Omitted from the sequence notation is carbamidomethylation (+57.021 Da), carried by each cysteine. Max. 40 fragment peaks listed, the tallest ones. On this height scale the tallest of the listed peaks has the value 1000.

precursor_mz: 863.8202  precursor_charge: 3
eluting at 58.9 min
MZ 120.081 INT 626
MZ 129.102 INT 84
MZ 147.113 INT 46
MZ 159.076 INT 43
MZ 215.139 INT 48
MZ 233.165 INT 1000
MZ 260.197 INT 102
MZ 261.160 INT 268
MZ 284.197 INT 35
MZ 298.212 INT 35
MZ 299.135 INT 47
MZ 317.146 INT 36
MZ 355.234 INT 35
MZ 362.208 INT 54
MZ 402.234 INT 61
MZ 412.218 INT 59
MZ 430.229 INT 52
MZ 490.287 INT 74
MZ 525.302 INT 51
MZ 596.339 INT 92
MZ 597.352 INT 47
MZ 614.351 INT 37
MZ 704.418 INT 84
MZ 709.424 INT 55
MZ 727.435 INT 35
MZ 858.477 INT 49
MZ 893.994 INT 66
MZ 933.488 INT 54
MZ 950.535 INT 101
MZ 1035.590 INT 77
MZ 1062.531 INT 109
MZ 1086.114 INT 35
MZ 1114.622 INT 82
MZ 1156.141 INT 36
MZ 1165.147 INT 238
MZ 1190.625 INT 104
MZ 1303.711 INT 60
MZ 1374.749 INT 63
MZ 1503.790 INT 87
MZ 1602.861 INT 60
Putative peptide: FITGTGILALVEALKENDTLTEIK (confidence 0.99)
Elemental formula: C117H197N27O38 | Monoisotopic mass: 2588.4313 Da | Precursor mass error: +2.9 ppm | Explained intensity: 88% | Protein's organism: Homo sapiens | Precursor neutral mass: 2588.439 Da | Residues the ladder does not order: F1-I2, G6-I7, N17-D18, T19-L20, T21-E22
What each peak is:
mz,ion
147.113,y1
260.197,y2
490.287,y4
704.418,y6
933.488,y8
1062.531,y9
1190.625,y10
1303.711,y11
1374.749,y12
1503.790,y13
1602.861,y14
858.477,y15 2+
893.994,y16 2+
950.535,y17 2+
1035.590,y19 2+
1086.114,y20 2+
1114.622,y21 2+
1165.147,y22 2+
261.160,b2
362.208,b3
129.102,y1-H2O
1156.141,y22-H2O 2+
233.165,a2
159.076,TG internal
215.139,IT internal
284.197,GIL internal
298.212,ILA internal
317.146,TGTG internal
355.234,GILA internal
120.081,imm F

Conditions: The analysed material came from Homo sapiens. Fragmentation mode: HCD.